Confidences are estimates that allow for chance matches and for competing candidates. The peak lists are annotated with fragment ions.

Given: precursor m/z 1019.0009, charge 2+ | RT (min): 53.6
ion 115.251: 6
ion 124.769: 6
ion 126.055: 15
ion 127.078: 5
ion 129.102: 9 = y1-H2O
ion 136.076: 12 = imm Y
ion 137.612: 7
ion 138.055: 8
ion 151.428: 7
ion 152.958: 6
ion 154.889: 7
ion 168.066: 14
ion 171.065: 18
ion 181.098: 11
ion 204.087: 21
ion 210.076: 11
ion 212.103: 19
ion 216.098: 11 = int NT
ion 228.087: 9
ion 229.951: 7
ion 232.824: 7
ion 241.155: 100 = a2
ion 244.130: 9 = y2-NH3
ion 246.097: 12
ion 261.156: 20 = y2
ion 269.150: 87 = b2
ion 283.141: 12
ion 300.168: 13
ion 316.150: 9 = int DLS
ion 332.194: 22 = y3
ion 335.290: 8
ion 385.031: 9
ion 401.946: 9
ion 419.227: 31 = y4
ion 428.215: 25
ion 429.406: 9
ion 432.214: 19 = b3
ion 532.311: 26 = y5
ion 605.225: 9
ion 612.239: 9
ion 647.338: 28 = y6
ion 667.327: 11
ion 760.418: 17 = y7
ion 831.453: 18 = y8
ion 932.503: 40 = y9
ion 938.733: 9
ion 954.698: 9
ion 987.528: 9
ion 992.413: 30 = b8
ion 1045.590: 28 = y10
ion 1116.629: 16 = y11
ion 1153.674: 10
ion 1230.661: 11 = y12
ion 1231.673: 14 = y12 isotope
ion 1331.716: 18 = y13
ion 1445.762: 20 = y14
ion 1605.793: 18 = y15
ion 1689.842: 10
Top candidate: [+26.0157]-ELYC[+57.0215]NTNALTALDLSANK (fairly high)
Mods: an acetaldehyde adduct on the N-terminus and carbamidomethylation on C4
Bond coverage: 15 of 17
Stretches of unproven order: E1-L2, N17-K18

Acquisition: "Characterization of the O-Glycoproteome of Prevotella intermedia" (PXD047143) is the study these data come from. In terms of species, the sample is from Prevotella intermedia ATCC 25611 = DSM 20706. Recorded for this sample: strain: ATCC 25611. Digest: trypsin. Run on Orbitrap Fusion Lumos.